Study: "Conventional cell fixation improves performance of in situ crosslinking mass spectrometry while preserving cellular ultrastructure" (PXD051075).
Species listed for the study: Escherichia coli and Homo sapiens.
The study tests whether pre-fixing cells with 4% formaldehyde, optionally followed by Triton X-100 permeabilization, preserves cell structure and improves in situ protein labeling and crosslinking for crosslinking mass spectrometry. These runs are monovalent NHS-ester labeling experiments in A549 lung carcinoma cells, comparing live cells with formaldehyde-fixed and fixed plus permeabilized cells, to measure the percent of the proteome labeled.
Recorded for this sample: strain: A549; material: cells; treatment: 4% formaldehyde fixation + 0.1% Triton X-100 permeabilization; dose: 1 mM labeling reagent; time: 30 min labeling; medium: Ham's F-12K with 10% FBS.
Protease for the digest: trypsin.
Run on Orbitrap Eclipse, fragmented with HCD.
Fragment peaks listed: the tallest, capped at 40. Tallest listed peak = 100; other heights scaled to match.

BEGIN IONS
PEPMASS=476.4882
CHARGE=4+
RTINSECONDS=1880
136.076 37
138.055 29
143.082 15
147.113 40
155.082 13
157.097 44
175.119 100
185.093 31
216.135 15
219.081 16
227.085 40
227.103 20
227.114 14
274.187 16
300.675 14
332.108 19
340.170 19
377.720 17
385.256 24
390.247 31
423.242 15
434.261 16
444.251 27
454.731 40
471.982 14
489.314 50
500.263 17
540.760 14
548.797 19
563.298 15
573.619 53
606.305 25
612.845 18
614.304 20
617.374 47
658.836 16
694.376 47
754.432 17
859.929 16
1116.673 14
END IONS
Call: SPSDEYKDNLHQVSKR
Certainty: secure
PTMs: none | Calculated monoisotopic mass: 1901.9232 Da | Mass error: +0.3 ppm | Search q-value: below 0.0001 | Taxon: Homo sapiens
Peak annotations:
| m/z | ion |
|---|---|
| 175.119 | y1 +R |
| 390.247 | y3 +SK |
| 489.314 | y4 +V |
| 617.374 | y5 +Q |
| 754.432 | y6 +H |
| 377.720 | y6²⁺ |
| 434.261 | y7²⁺ +L |
| 548.797 | y9²⁺ +DN |
| 612.845 | y10²⁺ +K |
| 694.376 | y11²⁺ +Y |
| 859.929 | y14²⁺ +SDE |
| 573.619 | y14³⁺ |
| 454.731 | y15⁴⁺ +P |
| 185.093 | b2 +SP |
| 300.675 | y5-NH3²⁺ |
| 157.097 | a2 |
| 471.982 | precursor-H2O⁴⁺ |
| 216.135 | internal SK |
| 332.108 | internal SDE |
| 136.076 | imm(Y) |